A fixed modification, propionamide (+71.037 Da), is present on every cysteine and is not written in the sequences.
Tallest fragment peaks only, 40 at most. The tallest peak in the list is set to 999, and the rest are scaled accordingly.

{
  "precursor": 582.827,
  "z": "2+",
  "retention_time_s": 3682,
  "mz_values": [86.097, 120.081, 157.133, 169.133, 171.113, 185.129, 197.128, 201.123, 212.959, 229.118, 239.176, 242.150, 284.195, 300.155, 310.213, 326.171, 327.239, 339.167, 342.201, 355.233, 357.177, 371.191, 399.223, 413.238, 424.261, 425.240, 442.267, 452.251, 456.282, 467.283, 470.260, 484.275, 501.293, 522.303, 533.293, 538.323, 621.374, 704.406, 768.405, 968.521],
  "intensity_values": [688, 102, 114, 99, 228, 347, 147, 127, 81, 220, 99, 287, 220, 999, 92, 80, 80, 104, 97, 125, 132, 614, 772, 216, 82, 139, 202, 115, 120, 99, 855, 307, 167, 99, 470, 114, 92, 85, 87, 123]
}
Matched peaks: y4 = 522.303, y5 = 621.374, y6 = 768.405, y8 = 968.521, y9 2+ = 533.293, b2 = 197.128, y6-CH4SO = 704.406, y9-CH4SO 2+ = 501.293, a2 = 169.133, imm L/I = 86.097, imm F = 120.081
Sequences that fit:
  VPSLM[Oxidation]VSFLR (prob. 0.99)
Mods: oxidation on M5; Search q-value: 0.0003; Protein match: Glutathione-dependent dehydroascorbate reductase (LOC785216, E1BJ08); Protein positions: 226-235

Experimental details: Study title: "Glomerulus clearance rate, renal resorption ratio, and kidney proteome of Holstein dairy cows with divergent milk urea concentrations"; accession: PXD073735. Source species: Bos taurus. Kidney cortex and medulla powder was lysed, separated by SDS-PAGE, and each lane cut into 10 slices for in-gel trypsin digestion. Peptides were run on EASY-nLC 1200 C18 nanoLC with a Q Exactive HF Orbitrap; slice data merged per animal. Recorded for this sample: strain: German Holstein; material: kidney cortex and medulla; medium: total mixed ration, 15% crude protein. Enzymatic digestion was performed using trypsin. The mass spectrometer was Q Exactive HF.